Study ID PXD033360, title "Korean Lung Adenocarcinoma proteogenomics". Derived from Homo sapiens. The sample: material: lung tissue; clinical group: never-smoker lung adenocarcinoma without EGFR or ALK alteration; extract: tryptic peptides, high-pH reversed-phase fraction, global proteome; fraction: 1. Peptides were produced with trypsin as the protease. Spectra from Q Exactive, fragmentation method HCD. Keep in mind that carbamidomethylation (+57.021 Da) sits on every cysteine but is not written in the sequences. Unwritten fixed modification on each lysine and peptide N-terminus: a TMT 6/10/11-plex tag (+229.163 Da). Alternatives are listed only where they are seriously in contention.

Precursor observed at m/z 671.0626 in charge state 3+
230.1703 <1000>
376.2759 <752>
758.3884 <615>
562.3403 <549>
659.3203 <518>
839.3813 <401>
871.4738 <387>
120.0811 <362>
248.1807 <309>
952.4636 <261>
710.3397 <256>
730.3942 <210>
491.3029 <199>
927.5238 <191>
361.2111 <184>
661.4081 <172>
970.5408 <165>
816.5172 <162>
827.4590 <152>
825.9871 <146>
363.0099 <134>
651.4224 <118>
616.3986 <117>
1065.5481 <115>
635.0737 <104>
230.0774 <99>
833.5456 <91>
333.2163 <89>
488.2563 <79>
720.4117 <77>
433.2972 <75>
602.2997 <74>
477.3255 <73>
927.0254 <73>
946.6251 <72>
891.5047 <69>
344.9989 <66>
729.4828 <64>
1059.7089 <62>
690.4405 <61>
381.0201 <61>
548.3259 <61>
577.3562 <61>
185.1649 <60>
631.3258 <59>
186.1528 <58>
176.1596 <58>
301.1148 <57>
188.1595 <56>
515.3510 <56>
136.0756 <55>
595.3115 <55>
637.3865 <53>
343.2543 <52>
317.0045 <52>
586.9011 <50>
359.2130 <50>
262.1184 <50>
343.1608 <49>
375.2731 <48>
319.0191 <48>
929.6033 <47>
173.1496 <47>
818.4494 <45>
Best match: MFSDEILLSLTRK (0.99)
Calculated mass: 2010.1589 Da
Precursor mass error: +3.5 ppm
Share of listed intensity explained: 45%
Backbone bonds with an ion: 8 of 12
Protein: Protein O-glucosyltransferase 3 (POGLUT3, Q7Z4H8)
Location: 216-228
Organism: Homo sapiens
Assignments: {"y1": 376.28, "y5": 833.55, "y6": 946.63, "y7": 1059.71, "y8 2+": 586.90, "y9 2+": 651.42, "y12 2+": 825.99, "b1": 361.21, "b3": 595.31, "b4": 710.34, "b5": 839.38, "b6": 952.46, "b7": 1065.55, "b12 2+": 818.45, "y2-NH3": 515.35, "y3-NH3": 616.40, "y4-NH3": 729.48, "y5-NH3": 816.52, "y6-NH3": 929.60, "a1": 333.22, "imm. F": 120.08, "cleaved tag": 230.17}
Likely interfering peptide: EENGVLVLNDANFDNFVADK/4 at m/z 671.10, with b2 488.26, y2 491.30, y3 562.34, b3 602.30, b4 659.32, y4 661.41, b5 758.39, b6 871.47, b7 970.54